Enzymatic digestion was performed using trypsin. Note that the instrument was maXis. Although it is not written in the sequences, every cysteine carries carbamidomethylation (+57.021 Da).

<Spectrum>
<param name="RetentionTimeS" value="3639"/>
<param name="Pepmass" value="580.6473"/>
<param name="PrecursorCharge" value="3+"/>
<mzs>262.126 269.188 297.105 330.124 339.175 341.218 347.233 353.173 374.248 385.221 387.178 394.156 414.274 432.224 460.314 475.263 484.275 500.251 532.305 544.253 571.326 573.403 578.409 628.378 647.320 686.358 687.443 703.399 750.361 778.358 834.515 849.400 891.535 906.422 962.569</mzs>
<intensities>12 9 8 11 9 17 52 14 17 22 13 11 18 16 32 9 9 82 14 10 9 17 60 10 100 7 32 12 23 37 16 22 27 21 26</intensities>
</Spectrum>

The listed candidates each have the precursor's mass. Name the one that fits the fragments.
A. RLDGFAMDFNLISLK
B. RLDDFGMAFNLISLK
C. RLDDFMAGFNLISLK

C, peptide RLDDFMAGFNLISLK. In terms of matched b and y ions, the counts are 8 for A, 9 for B and 13 for C.

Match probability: 99%
Annotated peaks: 347.233 [y3]; 385.221 [b3]; 432.224 [int. GFNL]; 460.314 [y4]; 500.251 [b4]; 573.403 [y5]; 647.320 [b5]; 687.443 [y6]; 750.361 [a6]; 778.358 [b6]; 834.515 [y7]; 849.400 [b7]; 891.535 [y8]; 906.422 [b8]; 962.569 [y9]